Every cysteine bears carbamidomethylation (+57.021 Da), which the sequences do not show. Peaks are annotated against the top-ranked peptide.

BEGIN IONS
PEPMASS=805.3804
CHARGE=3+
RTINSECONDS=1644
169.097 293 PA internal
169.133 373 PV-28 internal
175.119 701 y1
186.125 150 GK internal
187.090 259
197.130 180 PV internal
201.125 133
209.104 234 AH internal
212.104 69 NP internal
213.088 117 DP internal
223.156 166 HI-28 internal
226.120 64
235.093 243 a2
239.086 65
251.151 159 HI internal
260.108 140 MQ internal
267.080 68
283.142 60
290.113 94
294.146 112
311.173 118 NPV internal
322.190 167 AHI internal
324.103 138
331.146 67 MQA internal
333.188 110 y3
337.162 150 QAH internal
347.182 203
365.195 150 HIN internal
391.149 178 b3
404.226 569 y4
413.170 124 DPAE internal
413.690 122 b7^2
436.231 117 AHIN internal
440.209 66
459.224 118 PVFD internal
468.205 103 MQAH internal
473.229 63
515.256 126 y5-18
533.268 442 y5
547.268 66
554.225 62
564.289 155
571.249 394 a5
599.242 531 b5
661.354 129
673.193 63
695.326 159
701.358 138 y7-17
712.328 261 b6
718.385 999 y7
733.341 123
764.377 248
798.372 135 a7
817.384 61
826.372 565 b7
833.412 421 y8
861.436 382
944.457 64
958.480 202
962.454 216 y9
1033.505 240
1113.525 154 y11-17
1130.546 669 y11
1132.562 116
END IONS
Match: MMQAHINPVFDPAEDGKEASAR
Posterior probability: 99%
Modified residues: none | Calculated monoisotopic mass: 2413.1155 Da | Precursor error: +1.6 ppm | Intensity explained: 75% | Backbone bonds with an ion: 12 of 21 | Protein: Solute carrier family 12 member 3 (SLC12A3, P55017) | Protein positions: 785-806 | Observed mass: 2413.119 Da

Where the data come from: Origin (species): Homo sapiens. Sample details: material: urinary exosomes. The proteins were cleaved with trypsin. The fragmentation method was HCD.